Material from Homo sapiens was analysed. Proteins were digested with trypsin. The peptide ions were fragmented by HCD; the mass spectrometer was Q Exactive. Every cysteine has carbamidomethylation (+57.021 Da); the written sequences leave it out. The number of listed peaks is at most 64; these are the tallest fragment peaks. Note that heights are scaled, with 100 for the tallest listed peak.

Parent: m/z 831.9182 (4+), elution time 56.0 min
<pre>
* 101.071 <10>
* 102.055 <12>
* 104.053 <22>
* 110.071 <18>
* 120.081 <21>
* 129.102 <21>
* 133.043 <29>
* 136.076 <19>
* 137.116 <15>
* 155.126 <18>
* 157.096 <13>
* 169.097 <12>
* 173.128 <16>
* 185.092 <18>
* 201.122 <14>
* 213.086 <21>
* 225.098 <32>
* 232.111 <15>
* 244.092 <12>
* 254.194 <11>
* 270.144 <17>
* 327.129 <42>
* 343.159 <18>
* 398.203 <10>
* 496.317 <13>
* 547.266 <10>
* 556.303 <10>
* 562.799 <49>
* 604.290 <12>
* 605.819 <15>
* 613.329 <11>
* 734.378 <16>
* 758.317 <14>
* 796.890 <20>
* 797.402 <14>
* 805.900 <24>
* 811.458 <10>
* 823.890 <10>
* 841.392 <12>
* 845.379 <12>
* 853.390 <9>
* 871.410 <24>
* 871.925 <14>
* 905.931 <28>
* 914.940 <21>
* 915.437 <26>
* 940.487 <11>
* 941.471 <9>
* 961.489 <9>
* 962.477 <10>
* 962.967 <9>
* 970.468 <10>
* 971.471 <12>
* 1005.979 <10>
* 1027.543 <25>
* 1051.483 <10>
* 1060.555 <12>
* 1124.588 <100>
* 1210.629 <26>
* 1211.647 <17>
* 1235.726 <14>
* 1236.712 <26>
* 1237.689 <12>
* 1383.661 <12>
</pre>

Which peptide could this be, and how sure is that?
SHK[Label:13C(6)15N(2)]ENK[Label:13C(6)15N(2)]VEEIPDSTMSICVPSETVDEIVK[Label:13C(6)15N(2)]
Posterior probability: 0.99
Lower-ranked matches: none close

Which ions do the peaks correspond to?
102.055 imm E, 104.053 imm M, 110.071 imm H, 133.043 imm C(cam), 137.116 y1-H2O, 155.126 y1, 157.096 int. PS-CO, 173.128 int. SI-CO, 185.092 int. PS, 201.122 int. SI, 213.086 int. PD, 225.098 b2, 244.092 int. EN, 254.194 y2, 496.317 y4, 562.799 y10 2+, 604.290 b5, 605.819 b10 2+, 796.890 b14-H2O 2+, 797.402 b14-NH3 2+, 805.900 b14 2+, 811.458 y7, 871.410 b15 2+, 905.931 b16-H2O 2+, 914.940 b16 2+, 915.437 b16 2+ isotope, 962.477 b17-H2O 2+, 962.967 b17-NH3 2+, 971.471 b17 2+, 1027.543 y9, 1051.483 b18 2+, 1124.588 y10, 1210.629 b10

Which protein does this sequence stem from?
ATPase family AAA domain-containing protein 5 (ATAD5, Q96QE3), residues 273 to 301.

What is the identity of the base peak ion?
Peak at m/z 1124.588, assigned y10: the last 10 residues (PSETVDEIVK), charge 1+.

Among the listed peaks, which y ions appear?
y1, y2, y4, y7, y9 and y10.

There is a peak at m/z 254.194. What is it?
m/z 254.194, ion y2, the last 2 residues (VK), charge 1+.